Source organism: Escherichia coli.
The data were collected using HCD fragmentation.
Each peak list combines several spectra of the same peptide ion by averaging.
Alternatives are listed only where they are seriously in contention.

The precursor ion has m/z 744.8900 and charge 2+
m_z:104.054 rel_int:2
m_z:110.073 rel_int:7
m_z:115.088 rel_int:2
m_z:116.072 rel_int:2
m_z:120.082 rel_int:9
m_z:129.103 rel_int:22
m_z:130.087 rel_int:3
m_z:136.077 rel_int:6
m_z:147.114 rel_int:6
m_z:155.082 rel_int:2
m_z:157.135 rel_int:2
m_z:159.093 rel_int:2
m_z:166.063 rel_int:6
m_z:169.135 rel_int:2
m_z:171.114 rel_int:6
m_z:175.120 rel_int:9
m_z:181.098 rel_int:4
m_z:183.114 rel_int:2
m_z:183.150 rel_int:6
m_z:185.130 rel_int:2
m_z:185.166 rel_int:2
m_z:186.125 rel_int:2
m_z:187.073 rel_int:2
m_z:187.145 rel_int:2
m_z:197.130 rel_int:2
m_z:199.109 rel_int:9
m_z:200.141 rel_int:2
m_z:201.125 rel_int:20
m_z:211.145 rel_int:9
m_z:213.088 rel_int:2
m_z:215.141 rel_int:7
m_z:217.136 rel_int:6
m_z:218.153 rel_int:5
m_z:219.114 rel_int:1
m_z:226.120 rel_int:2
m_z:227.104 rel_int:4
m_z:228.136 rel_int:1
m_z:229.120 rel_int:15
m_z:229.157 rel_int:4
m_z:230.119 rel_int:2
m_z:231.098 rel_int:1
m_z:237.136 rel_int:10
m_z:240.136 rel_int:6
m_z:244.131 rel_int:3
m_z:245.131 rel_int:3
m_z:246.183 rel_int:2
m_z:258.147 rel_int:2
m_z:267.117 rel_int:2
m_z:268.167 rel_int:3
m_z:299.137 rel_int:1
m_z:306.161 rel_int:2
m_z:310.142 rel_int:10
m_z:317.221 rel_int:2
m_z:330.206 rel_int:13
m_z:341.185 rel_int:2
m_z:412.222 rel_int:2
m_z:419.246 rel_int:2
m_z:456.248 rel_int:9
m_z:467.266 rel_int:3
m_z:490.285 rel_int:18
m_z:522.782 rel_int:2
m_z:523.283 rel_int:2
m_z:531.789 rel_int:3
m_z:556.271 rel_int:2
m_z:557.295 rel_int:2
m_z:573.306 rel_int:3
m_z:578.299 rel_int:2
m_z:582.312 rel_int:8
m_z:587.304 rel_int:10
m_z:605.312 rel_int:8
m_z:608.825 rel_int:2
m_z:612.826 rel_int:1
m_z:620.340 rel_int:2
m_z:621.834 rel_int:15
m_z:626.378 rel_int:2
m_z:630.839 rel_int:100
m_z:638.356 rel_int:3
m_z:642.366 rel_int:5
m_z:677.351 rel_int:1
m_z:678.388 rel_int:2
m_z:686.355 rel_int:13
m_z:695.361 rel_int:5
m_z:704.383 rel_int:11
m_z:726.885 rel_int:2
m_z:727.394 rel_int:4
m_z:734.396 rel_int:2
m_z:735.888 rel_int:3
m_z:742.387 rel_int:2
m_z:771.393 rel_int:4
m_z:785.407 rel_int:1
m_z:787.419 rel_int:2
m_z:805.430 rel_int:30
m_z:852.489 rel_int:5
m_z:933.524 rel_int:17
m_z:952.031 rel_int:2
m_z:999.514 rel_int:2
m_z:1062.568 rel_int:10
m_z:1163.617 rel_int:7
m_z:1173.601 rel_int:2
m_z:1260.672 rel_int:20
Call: VEPTEKTVDALMR
Conf.: 0.99
Modifications: none; Elemental formula: C63H109N17O22S; Bond coverage: 12 of 12; Taxon: Escherichia coli
Labelled peaks: 630.839: y11++, 805.430: y7, 1260.672: y11, 201.125: a2, 490.285: y4, 933.524: y8, 229.120: b2, 621.834: y11-H2O++, 704.383: y6, 1062.568: y9, 587.304: y5-H2O, 175.120: y1, 199.109: int PT, 456.248: int PTEK, 582.312: y10++, 605.312: y5, 1163.617: y10, 240.136: int EK-H2O, 217.136: int LM-CO, 171.114: int PT-CO, 695.361: y12++, 181.098: int PT-H2O, 227.104: int EP, 735.888: prec-H2O++, 573.306: y10-H2O++, 531.789: y9++, 467.266: y8++, 245.131: int LM, 187.073: int DA, 557.295: int PTEKT, 787.419: y7-H2O, 230.119: b2 M+1, 258.147: int EK, 999.514: b9, 104.054: immonium M, 523.283: y9-H2O++ M+1, 522.782: y9-H2O++, 185.130: int AL, 419.246: y3, 306.161: y2, 213.088: int TE-H2O, 157.135: int AL-CO, 556.271: b5, 231.098: int TE, 785.407: b7